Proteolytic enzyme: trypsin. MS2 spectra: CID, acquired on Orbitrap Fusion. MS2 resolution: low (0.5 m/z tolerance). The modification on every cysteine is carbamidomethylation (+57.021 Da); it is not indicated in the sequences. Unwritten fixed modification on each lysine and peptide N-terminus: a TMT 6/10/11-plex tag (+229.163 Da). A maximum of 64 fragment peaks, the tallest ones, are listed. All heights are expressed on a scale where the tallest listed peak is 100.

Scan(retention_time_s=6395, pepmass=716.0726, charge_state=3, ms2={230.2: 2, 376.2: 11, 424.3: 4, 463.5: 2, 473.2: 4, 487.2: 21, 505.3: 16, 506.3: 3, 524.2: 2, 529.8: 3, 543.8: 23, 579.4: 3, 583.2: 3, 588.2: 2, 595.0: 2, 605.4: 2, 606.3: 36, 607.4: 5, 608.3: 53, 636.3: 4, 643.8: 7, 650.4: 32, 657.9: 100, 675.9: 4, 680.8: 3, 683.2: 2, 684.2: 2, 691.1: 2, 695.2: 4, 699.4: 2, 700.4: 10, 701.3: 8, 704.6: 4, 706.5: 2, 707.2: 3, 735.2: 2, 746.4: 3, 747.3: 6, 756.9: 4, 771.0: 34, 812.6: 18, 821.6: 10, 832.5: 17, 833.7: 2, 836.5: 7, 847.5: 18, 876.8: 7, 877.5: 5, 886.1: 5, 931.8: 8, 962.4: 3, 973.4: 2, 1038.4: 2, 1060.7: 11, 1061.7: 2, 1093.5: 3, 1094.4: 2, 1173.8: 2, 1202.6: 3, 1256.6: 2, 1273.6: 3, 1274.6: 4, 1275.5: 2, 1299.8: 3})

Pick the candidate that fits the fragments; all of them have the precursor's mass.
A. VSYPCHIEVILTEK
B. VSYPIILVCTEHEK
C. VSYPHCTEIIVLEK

Answer: A (VSYPCHIEVILTEK). b and y ions matched: 18 for A, 8 for B and 9 for C.

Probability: 99%
Matched peaks:
376.2,y1
487.2,b6^2 or y2-18
505.3,y2
506.3,y2+i
543.8,b7^2
579.4,b3
606.3,y3
607.4,y3+i
608.3,b8^2
657.9,b9^2
771.0,b11^2
812.6,b12-18^2
821.6,b12^2
832.5,y5
833.7,y5+i
836.5,b5
886.1,b13^2
931.8,y6
973.4,b6
1060.7,y7
1061.7,y7+i
1173.8,y8